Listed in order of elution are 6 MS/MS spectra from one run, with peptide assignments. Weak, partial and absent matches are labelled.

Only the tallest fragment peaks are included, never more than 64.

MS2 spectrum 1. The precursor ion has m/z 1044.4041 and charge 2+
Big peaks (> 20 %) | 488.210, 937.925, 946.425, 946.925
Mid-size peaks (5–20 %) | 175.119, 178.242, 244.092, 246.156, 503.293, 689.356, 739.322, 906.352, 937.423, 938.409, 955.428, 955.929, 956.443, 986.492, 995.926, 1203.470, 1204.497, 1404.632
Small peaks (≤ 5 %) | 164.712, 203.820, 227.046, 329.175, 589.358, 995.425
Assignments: 175.119 -> y1+ +R | 246.156 -> y2+ +A | 503.293 -> y4+ +KE | 689.356 -> y6+ +GE | 488.210 -> b4+ | 986.492 -> y9-H3PO4+ | 906.352 -> b8-H3PO4+
Top candidate: RDTDAYS[+79.9663]DLS[+79.9663]DGEKEAR (fairly confident)
Bonds covered: 5 of 16

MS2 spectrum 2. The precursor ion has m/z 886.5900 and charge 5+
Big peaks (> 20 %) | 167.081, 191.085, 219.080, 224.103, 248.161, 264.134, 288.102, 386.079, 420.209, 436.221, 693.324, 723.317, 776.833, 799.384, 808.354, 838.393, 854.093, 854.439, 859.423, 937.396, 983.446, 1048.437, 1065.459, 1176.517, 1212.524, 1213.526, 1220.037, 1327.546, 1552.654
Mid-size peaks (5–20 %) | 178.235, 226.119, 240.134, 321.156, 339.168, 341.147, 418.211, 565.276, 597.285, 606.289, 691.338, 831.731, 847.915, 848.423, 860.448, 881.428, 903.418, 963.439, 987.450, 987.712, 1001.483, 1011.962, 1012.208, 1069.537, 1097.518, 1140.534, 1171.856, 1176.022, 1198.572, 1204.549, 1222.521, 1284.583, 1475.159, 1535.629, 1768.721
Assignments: 248.161 -> y2+ +TK | 420.209 -> y4+ +GD | 606.289 -> y5+ +W | 693.324 -> y6+ +S | 808.354 -> y7+ +D | 937.396 -> y8+ +E | 1065.459 -> y9+ +Q | 1212.524 -> y10+ +F | 1327.546 -> y11+ +D | 1552.654 -> y13+ +PQ | 776.833 -> y13++ | 1768.721 -> y15+ +SE | 1176.022 -> y20++ | 219.080 -> b2+ +M[+15.9949]A | 386.079 -> b3+ +S[+79.9663] | 1048.437 -> y9-NH3+ | 1535.629 -> y13-NH3+ | 288.102 -> b3-H3PO4+ | 723.317 -> b8-H3PO4+ | 191.085 -> a2+ | 226.119 -> internal-PQ | 339.168 -> internal-PPSG | 341.147 -> internal-PQD | 436.221 -> internal-PPPSG | 565.276 -> internal-PSAAHT | 1176.517 -> y20++ isotope | 1213.526 -> y10+ isotope
Top candidate: M[+15.9949]AS[+79.9663]PPPSGPPSAAHTPFHQSPVEEKSEPQDFQEDSWGDTK (fairly confident)
Bonds covered: 14 of 39

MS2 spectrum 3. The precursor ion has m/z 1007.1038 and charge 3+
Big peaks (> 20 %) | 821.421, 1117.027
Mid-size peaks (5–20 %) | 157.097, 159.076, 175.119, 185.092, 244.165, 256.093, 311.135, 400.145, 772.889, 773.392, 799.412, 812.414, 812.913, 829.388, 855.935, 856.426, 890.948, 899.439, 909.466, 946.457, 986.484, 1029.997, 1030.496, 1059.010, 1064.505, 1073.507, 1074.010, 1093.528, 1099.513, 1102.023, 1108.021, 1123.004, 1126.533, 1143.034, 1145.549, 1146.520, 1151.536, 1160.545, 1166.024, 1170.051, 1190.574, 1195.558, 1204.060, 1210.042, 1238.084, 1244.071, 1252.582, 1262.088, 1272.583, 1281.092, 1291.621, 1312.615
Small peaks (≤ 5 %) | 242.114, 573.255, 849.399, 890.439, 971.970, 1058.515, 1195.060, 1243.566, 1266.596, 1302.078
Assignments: 175.119 -> y1+ +R | 573.255 -> y4+ +TC[+57.0215]H | 849.399 -> y6+ +YI | 946.457 -> y7+ +P | 1093.528 -> y8+ +F | 1190.574 -> y9+ +P | 1291.621 -> y10+ +T | 772.889 -> y12++ +PR | 821.421 -> y13++ +P | 1166.024 -> y20++ | 159.076 -> b2+ +AS | 812.414 -> y13-H2O++ | 812.913 -> y13-NH3++ | 855.935 -> y14-H3PO4++ | 899.439 -> y15-H3PO4++ | 986.484 -> y17-H3PO4++ | 1029.997 -> y18-H3PO4++ | 1073.507 -> y19-H3PO4++ | 1117.027 -> y20-H3PO4++ | 1160.545 -> y21-H3PO4++ | 1204.060 -> y22-H3PO4++ | 1252.582 -> y23-H3PO4++ | 1281.092 -> y24-H3PO4++ | 256.093 -> b3-H2O+ | 400.145 -> b5-H2O+ | 157.097 -> internal-PS-CO | 185.092 -> internal-PS | 242.114 -> internal-SGP | 773.392 -> y12++ isotope | 1030.496 -> y18-H3PO4++ isotope | 1074.010 -> y19-H3PO4++ isotope
Top candidate: ASDSGPSSSSSSSSS[+79.9663]PPRTPFPYITC[+57.0215]HR (fairly confident)
Bonds covered: 11 of 27

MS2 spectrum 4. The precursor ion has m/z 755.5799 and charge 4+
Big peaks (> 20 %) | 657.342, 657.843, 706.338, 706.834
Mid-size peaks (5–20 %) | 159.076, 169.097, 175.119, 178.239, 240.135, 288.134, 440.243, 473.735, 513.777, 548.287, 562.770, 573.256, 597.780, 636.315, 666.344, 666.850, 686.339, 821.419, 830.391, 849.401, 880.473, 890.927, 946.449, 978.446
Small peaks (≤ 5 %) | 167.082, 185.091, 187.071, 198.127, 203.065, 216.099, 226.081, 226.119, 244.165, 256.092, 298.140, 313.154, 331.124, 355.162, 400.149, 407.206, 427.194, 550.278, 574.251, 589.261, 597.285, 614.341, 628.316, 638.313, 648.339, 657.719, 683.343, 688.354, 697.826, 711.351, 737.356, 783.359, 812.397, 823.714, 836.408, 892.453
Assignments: 175.119 -> y1+ +R | 573.256 -> y4+ +TC[+57.0215]H | 686.339 -> y5+ +I | 849.401 -> y6+ +Y | 946.449 -> y7+ +P | 473.735 -> y7++ | 821.419 -> y13++ | 159.076 -> b2+ +AS | 256.092 -> b3-H2O+ | 400.149 -> b5-H2O+
Top candidate: ASDSGPSSSSSSSSS[+79.9663]PPRTPFPYITC[+57.0215]HR (doubtful) / ASDS[+79.9663]GPSSSSSSSSSPPRTPFPYITC[+57.0215]HR (doubtful) / ASDSGPS[+79.9663]SSSSSSSSPPRTPFPYITC[+57.0215]HR (doubtful) / ASDSGPSS[+79.9663]SSSSSSSPPRTPFPYITC[+57.0215]HR (doubtful)
Localization is not certain.

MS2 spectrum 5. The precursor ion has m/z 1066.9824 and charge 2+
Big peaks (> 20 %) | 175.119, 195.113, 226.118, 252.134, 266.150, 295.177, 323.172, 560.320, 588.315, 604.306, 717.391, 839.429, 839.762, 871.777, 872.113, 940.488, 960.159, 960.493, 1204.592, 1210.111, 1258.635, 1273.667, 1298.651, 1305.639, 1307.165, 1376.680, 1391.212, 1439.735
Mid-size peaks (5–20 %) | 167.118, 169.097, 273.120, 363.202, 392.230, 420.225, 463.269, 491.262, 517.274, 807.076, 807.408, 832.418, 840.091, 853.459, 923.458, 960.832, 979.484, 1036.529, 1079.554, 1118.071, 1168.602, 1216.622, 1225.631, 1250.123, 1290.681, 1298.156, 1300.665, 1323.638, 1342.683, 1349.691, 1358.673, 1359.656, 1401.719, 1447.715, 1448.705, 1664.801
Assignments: 175.119 -> y1+ +R | 517.274 -> y4+ +NLD | 604.306 -> y5+ +S | 717.391 -> y6+ +I | 832.418 -> y7+ +D | 979.484 -> y8+ +F | 273.120 -> b4+ | 1204.592 -> y11-H3PO4+ | 1305.639 -> y12-H3PO4+ | 1376.680 -> y13-H3PO4+ | 1447.715 -> y14-H3PO4+
Top candidate: GTGGVDTAATGS[+79.9663]VFDISNLDR (fairly confident) / GTGGVDTAAT[+79.9663]GSVFDISNLDR (doubtful)
Localization is not certain.
Bonds covered: 7 of 20

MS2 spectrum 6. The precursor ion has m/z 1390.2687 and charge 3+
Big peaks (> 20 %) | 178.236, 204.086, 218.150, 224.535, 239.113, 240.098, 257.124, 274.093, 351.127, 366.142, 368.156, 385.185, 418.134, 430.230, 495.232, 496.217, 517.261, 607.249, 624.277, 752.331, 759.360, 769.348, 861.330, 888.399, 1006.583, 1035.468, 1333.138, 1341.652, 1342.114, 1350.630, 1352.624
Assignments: 218.150 -> y2+ +AK | 430.230 -> y4+ +PD | 517.261 -> y5+ +S | 759.360 -> y7+ +NQ | 888.399 -> y8+ +E | 1035.468 -> y9+ +F | 1350.630 -> y12+ +SEV | 257.124 -> b2+ +QQ | 385.185 -> b3+ +Q | 769.348 -> b6+ +QQQ | 239.113 -> b2-H2O+ | 240.098 -> b2-NH3+ | 368.156 -> b3-NH3+ | 495.232 -> b4-H2O+ | 496.217 -> b4-NH3+ | 624.277 -> b5-NH3+ | 752.331 -> b6-NH3+
Top candidate: QQQQQQQQQQQEQQHS[+79.9663]SFEDELSEVFENQSPDAK (tentative) / QQQQQQQQQQQEQQHSS[+79.9663]FEDELSEVFENQSPDAK (tentative) / QQQQQQQQQQQEQQHSSFEDELS[+79.9663]EVFENQSPDAK (doubtful)
Localization is not certain.

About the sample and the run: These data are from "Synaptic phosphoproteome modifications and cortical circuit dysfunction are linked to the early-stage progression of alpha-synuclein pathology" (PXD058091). Derived from Mus musculus. Recorded for this sample: strain: C57; material: sensorimotor cortex homogenate; treatment: monomeric alpha-synuclein (control); time: 3 months post-injection; extract: phosphopeptide enrichment (PolyMAC). Protein cleavage by trypsin. The fragmentation method was HCD, and the measurements were made on Orbitrap Fusion Lumos.